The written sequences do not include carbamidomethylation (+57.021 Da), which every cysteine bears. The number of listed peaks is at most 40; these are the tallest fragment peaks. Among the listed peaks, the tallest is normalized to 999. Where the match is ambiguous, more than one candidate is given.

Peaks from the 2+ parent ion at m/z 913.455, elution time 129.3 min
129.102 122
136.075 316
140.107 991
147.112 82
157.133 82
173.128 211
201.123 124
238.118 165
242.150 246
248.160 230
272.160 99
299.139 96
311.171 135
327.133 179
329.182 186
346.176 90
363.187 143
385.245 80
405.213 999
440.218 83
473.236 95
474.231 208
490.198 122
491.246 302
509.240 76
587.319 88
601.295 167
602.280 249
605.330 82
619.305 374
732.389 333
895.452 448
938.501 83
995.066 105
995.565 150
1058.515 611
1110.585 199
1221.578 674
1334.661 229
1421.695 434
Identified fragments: {"y1-H2O": 129.102, "immonium Y": 136.075, "y1": 147.112, "SL-CO internal": 173.128, "SL internal": 201.123, "GK[+56.0262] internal": 242.150, "y2": 248.160, "K[+56.0262]S internal": 272.160, "YY-CO internal": 299.139, "GK[+56.0262]S-H2O internal": 311.171, "YY internal": 327.133, "GK[+56.0262]S internal": 329.182, "y3": 363.187, "K[+56.0262]SL internal": 385.245, "b3": 405.213, "LYY internal": 440.218, "y4-H2O": 473.236, "b4-H2O": 474.231, "YYY internal": 490.198, "y4": 491.246, "b5-H2O": 587.319, "y5-H2O": 601.295, "y5-NH3": 602.280, "b5": 605.330, "y5": 619.305, "y6": 732.389, "y7": 895.452, "y8": 1058.515, "y9": 1221.578, "y10": 1334.661, "y11": 1421.695}
Possible sequences:
* YGK[+56.0262]SLYYYIQQDTK (90%)
Theoretical neutral mass: 1824.8934 Da | Intensity explained: 80% | Neutral mass: 1824.895 Da

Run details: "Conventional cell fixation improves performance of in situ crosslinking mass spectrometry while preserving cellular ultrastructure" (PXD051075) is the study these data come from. Organisms in this study: Escherichia coli and Homo sapiens. The sample: strain: A549; material: cells; treatment: 4% formaldehyde fixation; dose: 1 mM labeling reagent; time: 30 min labeling; medium: Ham's F-12K with 10% FBS. enzyme=trypsin. Run on Orbitrap Eclipse, fragmented with HCD.